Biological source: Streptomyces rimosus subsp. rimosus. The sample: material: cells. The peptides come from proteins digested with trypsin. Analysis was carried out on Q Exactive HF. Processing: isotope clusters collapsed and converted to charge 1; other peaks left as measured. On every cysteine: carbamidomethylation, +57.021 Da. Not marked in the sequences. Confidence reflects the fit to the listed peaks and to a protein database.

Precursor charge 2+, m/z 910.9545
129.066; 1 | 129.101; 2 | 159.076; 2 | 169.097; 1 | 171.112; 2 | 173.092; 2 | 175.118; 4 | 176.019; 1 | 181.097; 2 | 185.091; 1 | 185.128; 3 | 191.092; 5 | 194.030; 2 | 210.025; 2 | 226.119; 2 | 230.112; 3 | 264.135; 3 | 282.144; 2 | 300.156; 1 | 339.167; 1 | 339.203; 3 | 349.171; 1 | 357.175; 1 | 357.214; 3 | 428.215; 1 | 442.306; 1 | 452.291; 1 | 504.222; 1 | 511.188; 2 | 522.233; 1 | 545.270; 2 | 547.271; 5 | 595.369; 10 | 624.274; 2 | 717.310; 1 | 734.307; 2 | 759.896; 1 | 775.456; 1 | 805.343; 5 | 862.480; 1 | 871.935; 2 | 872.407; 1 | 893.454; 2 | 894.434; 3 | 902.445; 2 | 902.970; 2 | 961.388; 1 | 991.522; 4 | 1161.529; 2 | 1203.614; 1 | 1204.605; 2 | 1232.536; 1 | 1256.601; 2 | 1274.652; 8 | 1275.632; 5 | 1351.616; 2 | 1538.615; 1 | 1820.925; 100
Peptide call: IAATLPAHSEPDAPTTGAT (prob. 0.99)
Mods: none
Calculated monoisotopic mass: 1819.8952 Da
Explained intensity: 17%
Bonds covered: 9 of 18
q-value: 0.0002
Source protein: histidine kinase (liaS7, A0ABY3Z4Z1)
Taxon: Streptomyces rimosus
Residues whose order the peaks leave open: I1-A2, A3-T4, P6-H8, P11-D12, P14-T15, T16-T19
Matched peaks: 173.092 y2-H2O+; 185.128 b2+; 230.112 y3-H2O+; 339.203 b4-H2O+; 349.171 y4+; 357.214 b4+; 452.291 b5-H2O+; 547.271 y6+; 775.456 b8+; 862.480 b9+; 902.445 parent-NH3++; 991.522 b10+; 1203.614 b12+; 1274.652 b13+; 1351.616 y14+